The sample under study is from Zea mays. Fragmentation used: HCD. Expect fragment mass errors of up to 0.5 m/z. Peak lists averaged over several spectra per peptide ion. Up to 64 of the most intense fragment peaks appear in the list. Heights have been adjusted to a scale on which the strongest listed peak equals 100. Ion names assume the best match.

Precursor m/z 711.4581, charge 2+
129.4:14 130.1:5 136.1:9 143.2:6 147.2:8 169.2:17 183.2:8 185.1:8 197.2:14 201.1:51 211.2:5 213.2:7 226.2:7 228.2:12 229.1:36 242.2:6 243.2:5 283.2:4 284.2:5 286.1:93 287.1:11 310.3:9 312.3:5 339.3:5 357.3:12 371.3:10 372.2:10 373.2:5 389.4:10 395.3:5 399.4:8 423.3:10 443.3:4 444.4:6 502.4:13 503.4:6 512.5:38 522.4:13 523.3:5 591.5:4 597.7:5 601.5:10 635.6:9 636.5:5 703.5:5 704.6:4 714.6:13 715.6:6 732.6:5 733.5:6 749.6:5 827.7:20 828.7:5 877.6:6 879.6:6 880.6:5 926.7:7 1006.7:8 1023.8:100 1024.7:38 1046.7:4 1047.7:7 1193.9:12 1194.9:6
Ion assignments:
y1 +K 147.2
y3 +NK 389.4
y4 +L 502.4
y5 +V 601.5
y6 +L 714.6
y7 +L 827.7
y8 +V 926.7
y9 +P 1023.8
y9^2+ 512.5
y11 +GL 1193.9
y11^2+ 597.7
b2 +DI 229.1
b3 +G 286.1
b4 +L 399.4
y1-NH3 130.1
y9-NH3 1006.7
b2-H2O 211.2
a2 201.1
a4 or y3-H2O 371.3
y6 isotope 715.6
y7 isotope 828.7
y9 isotope 1024.7
y11 isotope 1194.9
Plausible peptides:
* DIGLPVLLVLNKK: 99%
Elemental formula: C67H120N16O17; Calculated mass: 1420.9017 Da; Protein's organism: Zea mays; Residues the ladder does not order: D1-I2, N11-K12